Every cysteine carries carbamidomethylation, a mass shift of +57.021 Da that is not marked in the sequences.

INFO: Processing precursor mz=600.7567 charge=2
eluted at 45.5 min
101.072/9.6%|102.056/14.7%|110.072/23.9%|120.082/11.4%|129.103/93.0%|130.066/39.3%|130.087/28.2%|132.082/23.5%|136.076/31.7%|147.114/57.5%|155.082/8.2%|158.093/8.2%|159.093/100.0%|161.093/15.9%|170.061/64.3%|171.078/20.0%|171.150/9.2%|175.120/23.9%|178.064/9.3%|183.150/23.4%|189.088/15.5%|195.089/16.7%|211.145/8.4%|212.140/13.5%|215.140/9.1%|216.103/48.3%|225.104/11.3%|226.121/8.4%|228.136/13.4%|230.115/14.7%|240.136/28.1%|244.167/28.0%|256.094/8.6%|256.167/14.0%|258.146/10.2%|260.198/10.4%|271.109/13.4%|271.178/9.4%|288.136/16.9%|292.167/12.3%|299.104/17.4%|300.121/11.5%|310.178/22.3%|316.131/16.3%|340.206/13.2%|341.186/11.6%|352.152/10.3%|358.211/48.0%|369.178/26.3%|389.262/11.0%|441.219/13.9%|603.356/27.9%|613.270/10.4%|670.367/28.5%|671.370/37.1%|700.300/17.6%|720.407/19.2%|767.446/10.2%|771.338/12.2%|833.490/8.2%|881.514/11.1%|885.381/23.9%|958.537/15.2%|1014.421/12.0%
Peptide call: WENASGDMYK
Probability: 0.99
PTMs: none; Elemental formula: C52H73N13O18S; Theoretical neutral mass: 1199.4917 Da; Mass error: +5.9 ppm; Matched intensity: 35%; Bonds covered: 8 of 9; From protein: C-22 sterol desaturase ERG5 (ERG5, G1UB11); Species: Candida albicans; Measured neutral mass: 1199.499 Da
Annotation:
* 147.11 = y1
* 310.18 = y2
* 441.22 = y3
* 613.27 = y5
* 700.30 = y6
* 771.34 = y7
* 885.38 = y8
* 1014.42 = y9
* 316.13 = b2
* 129.10 = y1-H2O
* 130.09 = y1-NH3
* 292.17 = y2-H2O
* 288.14 = a2
* 102.06 = imm(E)
* 136.08 = imm(Y)
* 159.09 = imm(W)

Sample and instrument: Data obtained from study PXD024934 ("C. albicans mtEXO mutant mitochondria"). Organism of origin: Candida albicans. Conditions of this sample: material: isolated mitochondria; extract: FASP trypsin digest. The digestion used trypsin. Measured on LTQ Orbitrap Elite (HCD).